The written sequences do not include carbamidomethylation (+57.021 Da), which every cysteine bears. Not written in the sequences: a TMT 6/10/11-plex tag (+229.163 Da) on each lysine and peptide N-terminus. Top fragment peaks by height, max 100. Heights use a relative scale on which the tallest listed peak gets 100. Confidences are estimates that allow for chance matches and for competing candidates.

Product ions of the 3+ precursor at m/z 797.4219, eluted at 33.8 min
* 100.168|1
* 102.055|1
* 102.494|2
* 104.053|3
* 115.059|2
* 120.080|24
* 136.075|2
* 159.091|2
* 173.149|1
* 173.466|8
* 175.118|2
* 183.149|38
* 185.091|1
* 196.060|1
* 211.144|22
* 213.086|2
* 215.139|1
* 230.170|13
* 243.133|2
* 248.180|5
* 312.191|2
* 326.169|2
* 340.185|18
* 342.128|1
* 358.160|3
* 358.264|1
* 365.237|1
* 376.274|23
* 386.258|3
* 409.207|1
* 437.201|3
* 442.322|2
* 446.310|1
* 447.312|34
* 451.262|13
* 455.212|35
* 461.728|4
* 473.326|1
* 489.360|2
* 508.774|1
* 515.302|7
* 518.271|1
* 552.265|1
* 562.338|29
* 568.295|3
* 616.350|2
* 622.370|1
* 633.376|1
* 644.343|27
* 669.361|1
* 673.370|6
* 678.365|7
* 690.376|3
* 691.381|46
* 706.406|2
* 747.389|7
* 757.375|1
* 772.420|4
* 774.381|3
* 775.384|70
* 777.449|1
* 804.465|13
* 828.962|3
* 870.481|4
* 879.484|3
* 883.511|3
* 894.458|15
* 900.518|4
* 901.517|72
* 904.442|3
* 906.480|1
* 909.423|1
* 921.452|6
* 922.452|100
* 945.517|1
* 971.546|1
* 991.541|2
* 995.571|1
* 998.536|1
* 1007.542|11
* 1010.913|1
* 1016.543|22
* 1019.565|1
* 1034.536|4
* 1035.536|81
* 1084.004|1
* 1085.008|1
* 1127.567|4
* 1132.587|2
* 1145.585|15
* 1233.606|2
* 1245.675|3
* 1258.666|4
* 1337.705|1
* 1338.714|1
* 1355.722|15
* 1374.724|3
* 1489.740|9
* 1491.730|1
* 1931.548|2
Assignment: GVEEMFLPIEDPIEDAK (confidence 0.99)
PTMs: only the fixed ones | Chemical formula: C102[13C]8H174N20[15N]2O34S | Share of listed intensity explained: 89% | Residues whose order the peaks leave open: G1-V2
Annotation: 376.274 y1; 447.312 y2; 562.338 y3; 691.381 y4; 804.465 y5; 901.517 y6; 451.262 y6++; 1016.543 y7; 508.774 y7++; 1145.585 y8; 1258.666 y9; 1355.722 y10; 678.365 y10++; 386.258 b2; 515.302 b3; 644.343 b4; 775.384 b5; 922.452 b6; 1035.536 b7; 1132.587 b8; 1245.675 b9; 1374.724 b10; 1489.740 b11; 673.370 y4-H2O; 883.511 y6-H2O; 998.536 y7-H2O; 1127.567 y8-H2O; 1337.705 y10-H2O; 669.361 y10-H2O++; 757.375 b5-H2O; 904.442 b6-H2O; 358.264 a2; 616.350 a4; 747.389 a5; 894.458 a6; 1007.542 a7; 183.149 internal-LP-CO; 185.091 internal-DP-CO; 211.144 internal-LP; 213.086 internal-DP; 215.139 internal-IE-CO; 243.133 internal-IE; 326.169 internal-DPI; 340.185 internal-PIE; 342.128 internal-EDP; 358.160 internal-VEE; 455.212 internal-PIED; 552.265 internal-PIEDP; 102.055 Imm-E; 104.053 Imm-M; 120.080 Imm-F; 230.170 tag ion; 1338.714 y10-H2O isotope

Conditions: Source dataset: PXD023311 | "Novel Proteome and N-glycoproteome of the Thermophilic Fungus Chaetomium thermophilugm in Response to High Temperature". In terms of species, the sample is from Thermochaetoides thermophila. Sample conditions: strain: CGMCC 3.17990; material: mycelium; medium: CCM medium; time: 3 days growth; temperature: 30, 50 and 55 °C mixed in one TMT set; fraction: 4. Peptides were generated by digestion with trypsin. The peptide ions were fragmented by HCD; the mass spectrometer was Q Exactive Plus.